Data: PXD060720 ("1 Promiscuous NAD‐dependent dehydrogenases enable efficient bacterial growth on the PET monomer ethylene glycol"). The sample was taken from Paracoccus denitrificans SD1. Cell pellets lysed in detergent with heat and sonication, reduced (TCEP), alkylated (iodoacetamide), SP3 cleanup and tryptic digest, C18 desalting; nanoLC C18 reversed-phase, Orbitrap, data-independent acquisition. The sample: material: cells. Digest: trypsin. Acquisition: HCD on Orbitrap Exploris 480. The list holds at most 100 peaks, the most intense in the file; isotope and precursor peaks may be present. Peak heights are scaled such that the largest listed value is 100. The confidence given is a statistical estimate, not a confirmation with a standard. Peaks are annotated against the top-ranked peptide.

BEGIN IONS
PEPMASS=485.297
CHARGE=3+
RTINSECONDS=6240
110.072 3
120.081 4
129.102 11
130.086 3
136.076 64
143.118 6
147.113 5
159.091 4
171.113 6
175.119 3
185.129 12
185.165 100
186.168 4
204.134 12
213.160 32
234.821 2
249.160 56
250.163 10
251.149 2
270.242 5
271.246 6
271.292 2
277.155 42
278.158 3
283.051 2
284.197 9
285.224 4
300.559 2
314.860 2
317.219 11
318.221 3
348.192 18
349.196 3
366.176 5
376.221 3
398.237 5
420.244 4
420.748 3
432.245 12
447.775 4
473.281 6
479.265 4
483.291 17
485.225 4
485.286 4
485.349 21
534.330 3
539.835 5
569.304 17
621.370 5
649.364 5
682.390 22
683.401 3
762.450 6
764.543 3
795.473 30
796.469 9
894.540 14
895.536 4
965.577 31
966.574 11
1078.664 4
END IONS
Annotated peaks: 147.113 is y1 | 204.134 is y2 | 317.219 is y3 | 432.245 is y4 | 569.304 is y5 | 682.390 is y6 | 795.473 is y7 | 398.237 is y7²⁺ | 894.540 is y8 | 447.775 is y8²⁺ | 965.577 is y9 | 483.291 is y9²⁺ | 1078.664 is y10 | 539.835 is y10²⁺ | 621.370 is y11²⁺ | 213.160 is b2 | 376.221 is b3 | 129.102 is y1-H2O | 130.086 is y1-NH3 | 185.165 is a2 | 143.118 is internal AV-CO | 171.113 is internal AV | 185.129 is internal LA | 249.160 is internal IY-CO | 251.149 is internal LH | 277.155 is internal IY | 284.197 is internal LAV | 348.192 is internal YLA | 366.176 is internal LHD | 479.265 is internal LLHD | 110.072 is immonium H | 136.076 is immonium Y | 186.168 is a2+i | 250.163 is internal IY-CO+i | 278.158 is internal IY+i | 318.221 is y3+i | 349.196 is internal YLA+i | 895.536 is y8+i | 966.574 is y9+i
Suggested sequence: VIYLAVLLHDIGK, probability 99%
Modifications: none
Chemical formula: C70H116N16O17
Bond coverage: 11 of 12
Protein: Bifunctional uridylyltransferase/uridylyl-removing enzyme (glnD, A1B928)
Position in protein: 537-549
Taxon: Paracoccus denitrificans
Precursor neutral mass: 1452.869 Da